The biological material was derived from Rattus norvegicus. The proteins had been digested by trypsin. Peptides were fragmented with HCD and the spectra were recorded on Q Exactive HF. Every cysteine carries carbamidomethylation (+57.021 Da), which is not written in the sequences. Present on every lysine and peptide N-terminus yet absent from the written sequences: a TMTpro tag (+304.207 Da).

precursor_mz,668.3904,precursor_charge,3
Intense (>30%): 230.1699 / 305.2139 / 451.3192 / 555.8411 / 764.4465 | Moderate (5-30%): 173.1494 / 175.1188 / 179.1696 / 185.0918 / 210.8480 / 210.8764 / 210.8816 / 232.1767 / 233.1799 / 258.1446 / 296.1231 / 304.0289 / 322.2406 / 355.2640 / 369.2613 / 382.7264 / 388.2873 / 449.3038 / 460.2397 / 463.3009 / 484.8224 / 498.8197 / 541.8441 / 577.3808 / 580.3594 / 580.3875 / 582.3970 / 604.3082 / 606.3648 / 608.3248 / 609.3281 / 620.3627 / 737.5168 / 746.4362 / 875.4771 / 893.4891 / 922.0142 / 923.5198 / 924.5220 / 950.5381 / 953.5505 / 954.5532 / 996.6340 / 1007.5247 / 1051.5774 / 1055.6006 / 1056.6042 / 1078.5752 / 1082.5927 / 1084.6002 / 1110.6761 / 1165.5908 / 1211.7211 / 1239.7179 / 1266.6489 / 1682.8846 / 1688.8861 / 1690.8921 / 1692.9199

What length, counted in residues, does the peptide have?
Peptide length = 10 residues.

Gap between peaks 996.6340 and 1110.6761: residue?
The match is asparagine (N): gap 114.0421, residue mass 114.0429.

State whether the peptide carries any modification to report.
None.

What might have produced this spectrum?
{"KTSANEPSEK": "confident"}

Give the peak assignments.
185.0918 is int(PS), 305.2139 is intact tag, 369.2613 is b1 2+, 382.7264 is y4 2+, 451.3192 is y1, 463.3009 is b3 2+, 498.8197 is b4 2+, 555.8411 is b5 2+, 580.3594 is y2, 620.3627 is b6 2+, 737.5168 is b1, 746.4362 is y4-H2O, 764.4465 is y4, 875.4771 is y5-H2O, 893.4891 is y5, 996.6340 is b4, 1007.5247 is y6, 1078.5752 is y7, 1110.6761 is b5, 1165.5908 is y8, 1211.7211 is a6, 1239.7179 is b6, 1266.6489 is y9

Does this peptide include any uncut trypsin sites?
1, on the C-terminal side of K1.

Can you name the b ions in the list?
b1, b3, b4, b5 and b6.